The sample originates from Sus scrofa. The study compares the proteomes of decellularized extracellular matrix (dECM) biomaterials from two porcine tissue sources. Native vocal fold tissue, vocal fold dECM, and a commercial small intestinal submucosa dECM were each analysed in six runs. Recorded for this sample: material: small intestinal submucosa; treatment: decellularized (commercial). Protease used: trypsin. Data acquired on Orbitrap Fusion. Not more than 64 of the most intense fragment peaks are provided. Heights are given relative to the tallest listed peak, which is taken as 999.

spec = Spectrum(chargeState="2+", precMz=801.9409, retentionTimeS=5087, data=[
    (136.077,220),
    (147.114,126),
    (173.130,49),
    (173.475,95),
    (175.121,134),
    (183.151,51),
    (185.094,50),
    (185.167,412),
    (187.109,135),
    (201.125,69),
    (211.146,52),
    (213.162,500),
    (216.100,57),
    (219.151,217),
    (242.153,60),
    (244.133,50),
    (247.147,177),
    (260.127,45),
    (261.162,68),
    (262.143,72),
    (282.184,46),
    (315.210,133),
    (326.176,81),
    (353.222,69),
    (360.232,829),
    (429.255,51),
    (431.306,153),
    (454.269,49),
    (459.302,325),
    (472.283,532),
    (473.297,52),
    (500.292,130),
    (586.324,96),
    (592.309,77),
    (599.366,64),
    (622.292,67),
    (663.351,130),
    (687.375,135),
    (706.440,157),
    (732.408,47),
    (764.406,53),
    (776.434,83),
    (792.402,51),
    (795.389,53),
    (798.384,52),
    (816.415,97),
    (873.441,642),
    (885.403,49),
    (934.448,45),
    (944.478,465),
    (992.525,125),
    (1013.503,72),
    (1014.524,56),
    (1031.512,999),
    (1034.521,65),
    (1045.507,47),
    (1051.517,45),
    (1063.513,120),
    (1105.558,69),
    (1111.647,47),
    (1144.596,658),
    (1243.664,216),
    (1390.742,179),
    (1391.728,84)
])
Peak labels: 147.114 [y1 +K], 262.143 [y2 +D], 472.283 [y4 +PL], 586.324 [y5 +N], 687.375 [y6 +T], 816.415 [y7 +E], 873.441 [y8 +G], 944.478 [y9 +A], 1031.512 [y10 +S], 1144.596 [y11 +I], 1243.664 [y12 +V], 1390.742 [y13 +F], 213.162 [b2 +VI], 360.232 [b3 +F], 459.302 [b4 +V], 244.133 [y2-H2O], 454.269 [y4-H2O], 1013.503 [y10-H2O], 185.167 [a2], 431.306 [a4], 173.130 [internal IS-CO], 183.151 [internal PL-CO], 201.125 [internal IS], 211.146 [internal PL], 216.100 [internal TN], 219.151 [internal FV-CO], 247.147 [internal FV], 261.162 [internal IF], 326.176 [internal PLD]
Proposed sequence: VIFVISAGETNPLDK (confident, 99%)
Mods: none | Formula: C73H119N17O23 | Calculated monoisotopic mass: 1601.8665 Da | Error: +0.5 ppm | Explained intensity: 73% | Cleavages seen: 12 of 14 | Neutral mass: 1601.867 Da | Order not shown by the fragments: V1-I2, P12-L13